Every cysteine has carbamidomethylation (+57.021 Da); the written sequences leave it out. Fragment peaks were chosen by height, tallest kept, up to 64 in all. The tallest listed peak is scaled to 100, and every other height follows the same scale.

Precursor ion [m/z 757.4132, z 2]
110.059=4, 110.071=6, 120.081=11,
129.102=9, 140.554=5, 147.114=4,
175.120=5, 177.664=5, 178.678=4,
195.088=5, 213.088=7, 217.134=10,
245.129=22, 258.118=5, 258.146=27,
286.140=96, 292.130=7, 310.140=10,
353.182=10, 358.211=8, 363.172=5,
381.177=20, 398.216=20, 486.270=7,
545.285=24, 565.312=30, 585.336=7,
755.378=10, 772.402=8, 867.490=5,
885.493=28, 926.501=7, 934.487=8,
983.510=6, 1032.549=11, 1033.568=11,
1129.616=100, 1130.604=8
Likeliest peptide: DGIVPFLQVFGHGK (secure)
Chemical formula: C72H108N18O18; Calculated mass: 1512.8089 Da; Matched intensity: 77%; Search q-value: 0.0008; Measured neutral mass: 1512.812 Da
Ions assigned: 110.071 is imm(H), 120.081 is imm(F), 129.102 is y1-18, 147.114 is y1, 195.088 is internal-GH, 217.134 is internal-PF-28, 245.129 is internal-PF, 258.146 is a3, 286.140 is b3, 358.211 is internal-PFL, 398.216 is y4, 486.270 is internal-PFLQ, 545.285 is y5, 565.312 is y10^2, 585.336 is internal-PFLQV, 755.378 is y7-17, 772.402 is y7, 885.493 is y8, 1032.549 is y9, 1129.616 is y10

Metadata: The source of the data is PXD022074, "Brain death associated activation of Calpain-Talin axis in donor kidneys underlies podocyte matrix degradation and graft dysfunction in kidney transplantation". Taxonomy: Homo sapiens. Sample details: run type: fraction series; material: kidney cortex biopsy, pooled; fraction: gel slice 06. enzyme=trypsin. Note that the instrument was Q Exactive HF.